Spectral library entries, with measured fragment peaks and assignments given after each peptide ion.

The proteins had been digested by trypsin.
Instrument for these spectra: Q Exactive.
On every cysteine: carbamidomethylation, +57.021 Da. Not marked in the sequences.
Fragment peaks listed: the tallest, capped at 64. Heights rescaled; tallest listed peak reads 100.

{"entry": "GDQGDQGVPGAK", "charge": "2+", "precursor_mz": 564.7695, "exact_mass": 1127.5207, "mz": [101.0714, 110.0720, 115.0217, 120.0809, 127.0506, 127.0868, 129.1027, 136.0752, 145.0613, 147.1134, 155.0819, 160.0436, 173.0555, 175.1193, 178.0537, 186.0870, 190.0825, 210.0256, 218.1493, 226.1187, 227.8199, 232.1416, 260.0432, 275.1722, 283.1044, 284.0892, 288.1335, 301.1151, 306.1455, 337.1659, 338.1830, 358.1381, 372.2245, 385.6926, 436.7105, 469.1707, 469.7390, 471.2994, 478.7451, 481.1853, 484.7396, 485.2371, 490.5257, 491.1744, 496.1938, 501.2414, 524.2327, 528.3124, 533.2321, 553.8719, 553.9792, 576.2716, 639.3486, 648.1419, 656.3721, 673.3272, 739.3019, 770.3749, 771.3931, 827.3982, 828.4196, 871.4059, 872.4058, 1058.5634], "int": [20, 7, 2, 7, 9, 4, 8, 2, 8, 7, 7, 2, 14, 4, 20, 2, 3, 4, 3, 4, 3, 3, 4, 8, 3, 3, 3, 8, 3, 4, 6, 3, 100, 22, 3, 7, 12, 2, 3, 2, 3, 20, 2, 2, 2, 10, 2, 13, 2, 2, 2, 3, 3, 2, 4, 22, 3, 10, 9, 7, 21, 4, 9, 3], "ann": ["Q immonium", "", "", "", "", "internal-PG-CO", "y1-H2O", "", "a2", "y1", "internal-PG", "", "b2", "", "", "internal-QG", "", "", "y2", "internal-PGA", "", "", "", "y3", "b3-H2O", "b3-NH3", "", "b3", "", "", "", "b4", "y4", "", "", "", "y10-H2O++", "y5", "y10++", "", "", "", "", "", "", "", "", "y6", "", "", "", "", "y7-NH3", "", "y7", "", "b8-H2O", "", "y8", "", "y9", "", "", ""]}
Reliability: near certain